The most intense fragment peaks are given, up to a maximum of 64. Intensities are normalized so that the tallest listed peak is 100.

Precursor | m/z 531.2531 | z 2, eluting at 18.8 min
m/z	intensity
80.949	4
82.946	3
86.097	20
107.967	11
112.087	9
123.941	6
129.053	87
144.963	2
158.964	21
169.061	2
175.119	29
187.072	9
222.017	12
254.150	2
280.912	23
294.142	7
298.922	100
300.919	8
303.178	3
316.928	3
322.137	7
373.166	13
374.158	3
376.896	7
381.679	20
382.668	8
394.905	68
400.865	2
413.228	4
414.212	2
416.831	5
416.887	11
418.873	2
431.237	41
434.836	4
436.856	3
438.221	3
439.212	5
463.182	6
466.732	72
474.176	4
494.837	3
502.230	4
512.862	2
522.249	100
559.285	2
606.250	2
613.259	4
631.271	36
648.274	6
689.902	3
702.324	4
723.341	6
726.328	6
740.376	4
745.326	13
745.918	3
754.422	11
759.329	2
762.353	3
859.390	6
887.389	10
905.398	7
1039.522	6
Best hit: EGIPPDQQR with a sodium ion in place of a proton (+21.982 Da); the site is not settled
Confidence: 0.90
Marked peaks:
80.949	4	n/a
82.946	3	n/a
86.097	20	immonium L/I
107.967	11	n/a
112.087	9	immonium R-17
123.941	6	n/a
129.053	87	n/a
144.963	2	n/a
158.964	21	n/a
169.061	2	b2-18
175.119	29	y1
187.072	9	b2
222.017	12	n/a
254.150	2	n/a
280.912	23	n/a
294.142	7	n/a
298.922	100	n/a
300.919	8	n/a
303.178	3	y2
316.928	3	n/a
322.137	7	n/a
373.166	13	y6-17(2+)
374.158	3	n/a
376.896	7	n/a
381.679	20	y6(2+)
382.668	8	n/a
394.905	68	n/a
400.865	2	n/a
413.228	4	y3-18
414.212	2	y3-17
416.831	5	n/a
416.887	11	n/a
418.873	2	n/a
431.237	41	y3
434.836	4	n/a
436.856	3	n/a
438.221	3	y7(2+)
439.212	5	n/a
463.182	6	n/a
466.732	72	y8(2+)
474.176	4	n/a
494.837	3	n/a
502.230	4	n/a
512.862	2	n/a
522.249	100	parent-18(2+)
559.285	2	n/a
606.250	2	n/a
613.259	4	b6-18
631.271	36	b6
648.274	6	y5-17
689.902	3	n/a
702.324	4	n/a
723.341	6	n/a
726.328	6	n/a
740.376	4	n/a
745.326	13	y6-17
745.918	3	n/a
754.422	11	n/a
759.329	2	b7
762.353	3	y6
859.390	6	a8
887.389	10	b8
905.398	7	n/a
1039.522	6	n/a

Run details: The sample was obtained from Homo sapiens. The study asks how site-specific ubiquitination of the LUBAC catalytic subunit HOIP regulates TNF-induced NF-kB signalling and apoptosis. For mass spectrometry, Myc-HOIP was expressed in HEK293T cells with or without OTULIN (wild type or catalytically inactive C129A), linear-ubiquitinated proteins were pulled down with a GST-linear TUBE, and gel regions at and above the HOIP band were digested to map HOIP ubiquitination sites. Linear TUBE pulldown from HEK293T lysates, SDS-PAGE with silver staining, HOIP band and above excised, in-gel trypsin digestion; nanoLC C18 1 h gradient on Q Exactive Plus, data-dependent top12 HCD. Recorded for this sample: strain: HEK293T; material: cells; extract: GST-linear TUBE pulldown, in-gel tryptic digest. For digestion, trypsin was used. Fragmentation technique: HCD.